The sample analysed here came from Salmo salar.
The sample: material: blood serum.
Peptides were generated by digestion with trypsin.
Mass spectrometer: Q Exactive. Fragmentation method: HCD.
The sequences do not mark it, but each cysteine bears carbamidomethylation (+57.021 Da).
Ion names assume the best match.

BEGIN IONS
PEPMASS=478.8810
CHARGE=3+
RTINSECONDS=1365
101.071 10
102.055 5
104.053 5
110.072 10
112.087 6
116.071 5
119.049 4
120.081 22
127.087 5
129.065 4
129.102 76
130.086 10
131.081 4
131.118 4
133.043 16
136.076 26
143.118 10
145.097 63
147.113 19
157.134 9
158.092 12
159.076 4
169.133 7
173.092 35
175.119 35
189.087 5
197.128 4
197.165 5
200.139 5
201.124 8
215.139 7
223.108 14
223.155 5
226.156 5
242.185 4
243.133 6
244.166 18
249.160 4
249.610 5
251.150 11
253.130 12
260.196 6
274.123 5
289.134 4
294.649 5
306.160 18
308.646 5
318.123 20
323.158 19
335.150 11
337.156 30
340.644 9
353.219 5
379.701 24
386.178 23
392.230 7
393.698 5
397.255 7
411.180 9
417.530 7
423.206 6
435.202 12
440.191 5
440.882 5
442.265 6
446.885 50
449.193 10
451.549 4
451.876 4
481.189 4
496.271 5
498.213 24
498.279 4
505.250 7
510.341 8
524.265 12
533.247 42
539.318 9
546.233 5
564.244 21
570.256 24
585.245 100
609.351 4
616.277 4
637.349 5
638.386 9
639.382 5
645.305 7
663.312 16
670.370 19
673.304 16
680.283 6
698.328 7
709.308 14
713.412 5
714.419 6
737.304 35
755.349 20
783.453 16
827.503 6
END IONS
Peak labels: 175.119 = y1 +R; 335.150 = y2 +C; 498.213 = y3 +Y; 249.610 = y3^2+; 585.245 = y4 +S; 698.328 = y5 +L; 755.349 = y6 +G; 386.178 = b3 +NRD; 533.247 = b4 +F; 680.283 = b5 +M[Oxidation]; 340.644 = b5^2+; 737.304 = b6 +G; 158.092 = y1-NH3; 318.123 = y2-NH3; 481.189 = y3-NH3; 673.304 = b6-CH4SO; 505.250 = a4; 709.308 = a6; 104.053 = imm M; 112.087 = imm R-NH3; 120.081 = imm F; 133.043 = imm C(cam); 136.076 = imm Y
Top candidate: NRDFM[Oxidation]GLSYCR
Estimated probability: 0.99
Not ruled out: none close
Molecular formula: C59H91N19O19S2 | Theoretical neutral mass: 1433.6180 Da | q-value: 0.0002 | Measured neutral mass: 1433.621 Da | Residues whose order the peaks leave open: N1-D3
Apparently also in the isolation window: TALCLHIK, 2+, precursor 478.27. Ions: 147.113 = y1; 173.092 = b2; 260.196 = y2; 397.255 = y3; 510.341 = y4; 670.370 = y5; 783.453 = y6